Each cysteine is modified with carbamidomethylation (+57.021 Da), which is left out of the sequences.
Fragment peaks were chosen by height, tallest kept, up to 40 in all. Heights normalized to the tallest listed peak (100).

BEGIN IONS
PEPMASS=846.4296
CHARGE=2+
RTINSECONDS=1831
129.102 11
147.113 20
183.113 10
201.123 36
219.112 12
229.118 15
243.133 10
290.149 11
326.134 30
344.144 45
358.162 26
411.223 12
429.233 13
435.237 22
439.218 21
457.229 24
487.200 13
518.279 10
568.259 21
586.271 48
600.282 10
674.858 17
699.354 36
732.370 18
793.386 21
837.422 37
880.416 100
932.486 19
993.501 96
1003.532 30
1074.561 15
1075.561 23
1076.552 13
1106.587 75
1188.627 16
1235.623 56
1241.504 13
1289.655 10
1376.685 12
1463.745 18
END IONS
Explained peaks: y1-H2O (129.10) | y1 (147.11) | a2 (201.12) | b2 (229.12) | int LE (243.13) | b3-H2O (326.13) | b3 (344.14) | int DLE (358.16) | a4 (429.23) | y3 (435.24) | b4-H2O (439.22) | b4 (457.23) | b5-H2O (568.26) | b5 (586.27) | y11^2 (674.86) | b6 (699.35) | y12^2 (732.37) | y6 (793.39) | precursor-H2O^2 (837.42) | y7 (880.42) | y8 (993.50) | y9 (1106.59) | y10 (1235.62) | y12 (1463.75)
ID: EVDLEIISTQECKK
Confidence in the match: very high, 99%
Chemical formula: C71H122N18O27S
Intensity explained: 78%
Backbone bonds with an ion: 9 of 13
Protein match: limulus clotting factor C (NEZAVI_LOCUS14981, A0A9P0MWT7)
Protein's organism: Nezara viridula
Precursor neutral mass: 1690.845 Da
Stretches of unproven order: E1-V2, T9-E11, C12-K13

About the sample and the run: The sample comes from Nezara viridula. Experimental condition: material: salivary glands; sex and stage: mature female; extract: soluble protein extract, trypsin digest. The protein sample was treated with trypsin for digestion. Acquisition instrument: Q Exactive Plus.